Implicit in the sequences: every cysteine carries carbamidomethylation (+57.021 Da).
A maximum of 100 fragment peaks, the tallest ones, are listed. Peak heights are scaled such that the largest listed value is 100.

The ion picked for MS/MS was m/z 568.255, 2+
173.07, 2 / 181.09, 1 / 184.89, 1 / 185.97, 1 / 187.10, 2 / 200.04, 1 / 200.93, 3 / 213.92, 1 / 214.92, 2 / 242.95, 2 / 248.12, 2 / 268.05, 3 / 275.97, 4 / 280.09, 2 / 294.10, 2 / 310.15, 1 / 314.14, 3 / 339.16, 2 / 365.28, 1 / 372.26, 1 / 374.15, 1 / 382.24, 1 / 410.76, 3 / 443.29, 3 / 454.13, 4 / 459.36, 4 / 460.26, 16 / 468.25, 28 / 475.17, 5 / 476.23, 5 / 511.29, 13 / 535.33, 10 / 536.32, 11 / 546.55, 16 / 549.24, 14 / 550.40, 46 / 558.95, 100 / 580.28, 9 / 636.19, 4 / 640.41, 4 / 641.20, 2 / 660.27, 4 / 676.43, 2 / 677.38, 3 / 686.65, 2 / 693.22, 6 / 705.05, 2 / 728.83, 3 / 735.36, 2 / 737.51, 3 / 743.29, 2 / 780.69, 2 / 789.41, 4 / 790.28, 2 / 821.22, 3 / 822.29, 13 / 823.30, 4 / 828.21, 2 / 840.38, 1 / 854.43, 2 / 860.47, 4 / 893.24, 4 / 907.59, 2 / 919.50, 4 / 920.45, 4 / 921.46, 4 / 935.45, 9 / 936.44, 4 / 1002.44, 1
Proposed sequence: AEIEM(+15.99)DYSR(+6.02)
Probability: 99%
Elemental formula: C40[13C]6H72N12O19S; Calculated monoisotopic mass: 1134.4959 Da; Bonds covered: 5 of 8; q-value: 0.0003; Precursor neutral mass: 1134.495 Da; Residues the ladder does not order: A1-E2, D6-Y7, S8-R9
Labelled peaks: [(558.95, "precursor-H2O²⁺"), (468.25, "y7²⁺"), (546.55, "y4"), (822.29, "y6"), (935.45, "y7"), (693.22, "y5"), (936.44, "y7 isotope"), (823.30, "y6 isotope"), (200.93, "b2"), (443.29, "b4"), (268.05, "y2"), (314.14, "b3")]

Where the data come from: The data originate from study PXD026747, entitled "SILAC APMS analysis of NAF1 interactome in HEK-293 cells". The sample was obtained from Homo sapiens. Recorded for this sample: strain: Flp-In T-REx 293; material: cells; time: 3 h induction. Digestion was done with trypsin. Acquired on LTQ Orbitrap Elite. Fragment m/z values are accurate only to about 0.5.